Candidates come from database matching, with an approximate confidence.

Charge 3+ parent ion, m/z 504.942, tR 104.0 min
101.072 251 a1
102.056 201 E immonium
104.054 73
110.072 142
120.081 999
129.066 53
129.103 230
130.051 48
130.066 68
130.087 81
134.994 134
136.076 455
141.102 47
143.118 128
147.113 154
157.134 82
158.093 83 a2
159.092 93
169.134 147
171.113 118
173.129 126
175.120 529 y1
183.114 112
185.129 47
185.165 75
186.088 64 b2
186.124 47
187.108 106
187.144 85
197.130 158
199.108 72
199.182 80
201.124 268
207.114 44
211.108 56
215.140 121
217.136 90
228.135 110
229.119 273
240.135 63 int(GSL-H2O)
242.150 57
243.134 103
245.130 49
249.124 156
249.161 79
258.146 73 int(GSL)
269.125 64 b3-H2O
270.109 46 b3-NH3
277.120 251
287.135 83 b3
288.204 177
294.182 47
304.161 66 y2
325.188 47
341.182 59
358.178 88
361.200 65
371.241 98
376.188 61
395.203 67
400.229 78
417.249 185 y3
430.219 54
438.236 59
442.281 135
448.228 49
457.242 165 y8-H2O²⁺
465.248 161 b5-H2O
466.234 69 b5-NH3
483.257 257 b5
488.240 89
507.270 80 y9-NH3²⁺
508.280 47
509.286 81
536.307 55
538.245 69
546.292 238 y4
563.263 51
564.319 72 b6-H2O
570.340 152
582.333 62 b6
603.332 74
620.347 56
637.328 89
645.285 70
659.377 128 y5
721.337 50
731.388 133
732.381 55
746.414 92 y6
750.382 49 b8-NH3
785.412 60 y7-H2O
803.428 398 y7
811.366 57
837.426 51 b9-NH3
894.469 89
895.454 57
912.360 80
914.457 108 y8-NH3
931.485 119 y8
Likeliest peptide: QGTPVVQGSLELER (confidence 0.99)
Mods: none; Chemical formula: C64H109N19O23; Calculated mass: 1511.7944 Da; Intensity explained: 32%; Source protein: Transcription termination factor 4, mitochondrial (MTERF4, Q7Z6M4); Protein positions: 81-94; Order not shown by the fragments: Q1-G2, P4-V5

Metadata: Species of origin: Homo sapiens. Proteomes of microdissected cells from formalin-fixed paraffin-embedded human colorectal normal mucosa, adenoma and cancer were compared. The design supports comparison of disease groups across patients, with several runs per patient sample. The peptides come from proteins digested with trypsin. Fragmentation = HCD.